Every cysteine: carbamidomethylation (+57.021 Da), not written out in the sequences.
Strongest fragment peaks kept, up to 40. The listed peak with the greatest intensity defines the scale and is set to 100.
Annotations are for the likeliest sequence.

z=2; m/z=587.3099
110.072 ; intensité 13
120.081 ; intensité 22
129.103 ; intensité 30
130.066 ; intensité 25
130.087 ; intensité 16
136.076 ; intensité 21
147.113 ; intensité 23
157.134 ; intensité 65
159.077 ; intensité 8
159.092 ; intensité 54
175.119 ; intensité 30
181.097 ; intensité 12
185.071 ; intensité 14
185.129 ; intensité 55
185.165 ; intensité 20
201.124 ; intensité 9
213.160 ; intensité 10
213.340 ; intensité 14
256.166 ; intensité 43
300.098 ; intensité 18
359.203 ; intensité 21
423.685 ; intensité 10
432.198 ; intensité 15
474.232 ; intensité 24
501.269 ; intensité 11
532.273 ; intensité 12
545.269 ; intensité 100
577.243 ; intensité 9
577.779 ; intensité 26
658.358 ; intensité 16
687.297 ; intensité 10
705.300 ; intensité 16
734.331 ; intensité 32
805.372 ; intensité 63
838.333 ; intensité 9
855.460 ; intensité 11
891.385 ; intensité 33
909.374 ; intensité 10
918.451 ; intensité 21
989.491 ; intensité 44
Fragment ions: y(1) (175.119) | y(4) (532.273) | y(6) (734.331) | y(7) (805.372) | y(8) (918.451) | y(9) (989.491) | b(2) (185.129) | b(3) (256.166) | a(2) (157.134)
Best candidate: AIAIASDLEDR [99%]
Modified residues: none | Monoisotopic mass: 1172.6037 Da | Explained intensity: 37% | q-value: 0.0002 | Protein match: Cytidine deaminase (cdaa, A0A8M1P5S0) | Protein positions: 75-85 | Organism: Danio rerio | Order taken from the database: A1-I2, S6-D7, L8-D10

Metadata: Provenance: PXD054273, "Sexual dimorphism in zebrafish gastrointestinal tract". In terms of species, the sample is from Danio rerio. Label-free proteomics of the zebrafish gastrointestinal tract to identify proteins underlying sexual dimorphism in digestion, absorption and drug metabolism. Recorded for this sample: material: gastrointestinal tract. Digestion: trypsin. Instrument used: Q Exactive HF. Fragmentation used: HCD.